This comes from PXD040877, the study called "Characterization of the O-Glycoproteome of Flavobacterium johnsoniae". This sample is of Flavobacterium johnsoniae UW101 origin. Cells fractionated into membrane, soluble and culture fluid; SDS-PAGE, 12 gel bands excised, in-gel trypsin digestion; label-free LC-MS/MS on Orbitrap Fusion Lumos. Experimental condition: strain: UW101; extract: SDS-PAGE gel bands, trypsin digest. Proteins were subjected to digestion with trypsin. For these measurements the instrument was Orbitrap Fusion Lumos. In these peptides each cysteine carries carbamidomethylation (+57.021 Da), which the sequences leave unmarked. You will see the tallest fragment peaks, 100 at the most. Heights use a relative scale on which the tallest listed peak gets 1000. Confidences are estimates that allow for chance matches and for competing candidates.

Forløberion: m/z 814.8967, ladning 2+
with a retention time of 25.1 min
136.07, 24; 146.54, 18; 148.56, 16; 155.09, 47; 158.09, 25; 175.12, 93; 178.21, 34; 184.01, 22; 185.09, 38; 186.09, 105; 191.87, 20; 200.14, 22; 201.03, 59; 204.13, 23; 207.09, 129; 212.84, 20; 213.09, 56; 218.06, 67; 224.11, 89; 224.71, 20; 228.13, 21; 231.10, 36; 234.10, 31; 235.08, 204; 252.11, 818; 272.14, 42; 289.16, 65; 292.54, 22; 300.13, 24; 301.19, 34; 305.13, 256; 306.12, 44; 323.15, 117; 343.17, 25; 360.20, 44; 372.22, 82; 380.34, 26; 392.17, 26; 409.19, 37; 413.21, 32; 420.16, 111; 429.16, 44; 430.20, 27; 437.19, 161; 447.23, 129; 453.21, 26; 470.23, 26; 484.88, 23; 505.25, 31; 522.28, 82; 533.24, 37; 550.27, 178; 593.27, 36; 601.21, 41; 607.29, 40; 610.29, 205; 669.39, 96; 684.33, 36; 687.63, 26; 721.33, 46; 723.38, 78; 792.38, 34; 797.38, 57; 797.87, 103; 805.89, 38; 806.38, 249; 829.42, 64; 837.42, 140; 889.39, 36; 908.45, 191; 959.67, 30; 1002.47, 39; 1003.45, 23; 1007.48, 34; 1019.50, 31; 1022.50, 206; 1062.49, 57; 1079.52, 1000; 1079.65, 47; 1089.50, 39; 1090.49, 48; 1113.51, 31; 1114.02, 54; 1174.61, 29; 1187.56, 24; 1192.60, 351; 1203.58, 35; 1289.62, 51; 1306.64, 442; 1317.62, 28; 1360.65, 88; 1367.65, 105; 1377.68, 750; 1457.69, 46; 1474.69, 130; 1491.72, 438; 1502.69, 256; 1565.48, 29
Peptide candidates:
1. HNANLGNANIYSANR (prob. 99%)
Formula: C67H105N25O23
Monoisotopic mass: 1627.7815 Da
Matched intensity: 77%
Cleavages seen: 14 of 14
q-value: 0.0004
Protein match: Porin (Fjoh_1779, A5FJ03)
Taxon: Flavobacterium johnsoniae
Peptide ends: one end was not made by the enzyme
Marked peaks:
Y immonium	136.07
y_1-NH3	158.09
y_1	175.12
internal NA	186.09
internal NL-CO	200.14
a_2	224.11
internal NL	228.13
b_2-H2O	234.10
b_2-NH3	235.08
b_2	252.11
y_2-NH3	272.14
y_2	289.16
internal NAN	300.13
b_3-H2O	305.13
b_3-NH3	306.12
b_3	323.15
y_3-NH3	343.17
y_3	360.20
a_4	409.19
internal NANL	413.21
b_4-NH3	420.16
y_4-NH3	430.20
b_4	437.19
y_4	447.23
a_5	522.28
b_5-NH3	533.24
b_5	550.27
y_5-NH3	593.27
b_6	607.29
y_5	610.29
b_7	721.33
y_6	723.38
b_8	792.38
p-H2O²⁺	805.89
p-NH3²⁺	806.38
y_7	837.42
b_9-NH3	889.39
y_8	908.45
b_10-NH3	1002.47
b_10	1019.50
y_9	1022.50
y_10-NH3	1062.49
y_10	1079.52
y_11	1192.60
y_12-NH3	1289.62
y_12	1306.64
y_13-NH3	1360.65
y_13	1377.68
y_14-NH3	1474.69
y_14	1491.72